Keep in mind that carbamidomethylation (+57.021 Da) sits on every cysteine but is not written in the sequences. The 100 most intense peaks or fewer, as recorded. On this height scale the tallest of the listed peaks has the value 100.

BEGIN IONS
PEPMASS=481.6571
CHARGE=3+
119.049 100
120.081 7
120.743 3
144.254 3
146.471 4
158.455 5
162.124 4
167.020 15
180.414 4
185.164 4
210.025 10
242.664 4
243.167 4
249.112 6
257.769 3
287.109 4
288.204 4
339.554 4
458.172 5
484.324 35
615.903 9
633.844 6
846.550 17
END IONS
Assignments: 185.164 a2, 242.664 y4++, 288.204 y2, 484.324 y4, 615.903 y11++, 846.550 b8
First choice: IVIRPLPGLPVIR
How sure: 90%
PTMs: none; Molecular formula: C69H123N19O14; Theoretical neutral mass: 1441.9497 Da; Error: -0.2 ppm; Cleavages seen: 4 of 12; From protein: Succinate dehydrogenase iron-sulfur subunit (sdhB, P07014); Location: 89-101; Species: Escherichia coli; Neutral mass: 1441.949 Da

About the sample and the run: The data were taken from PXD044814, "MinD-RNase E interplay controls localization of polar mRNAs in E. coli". This one is from Escherichia coli. The sample: strain: chi1488 (minicell-producing); material: minicells (cell poles); extract: anti-GFP pull-down of MS2-GFP-bound RNA, on-bead tryptic digest. Cleavage enzyme: trypsin. The mass spectrometer was Q Exactive Plus. Peaks come from MaxQuant's processed lists, in which most multiply charged fragments are given as 1+.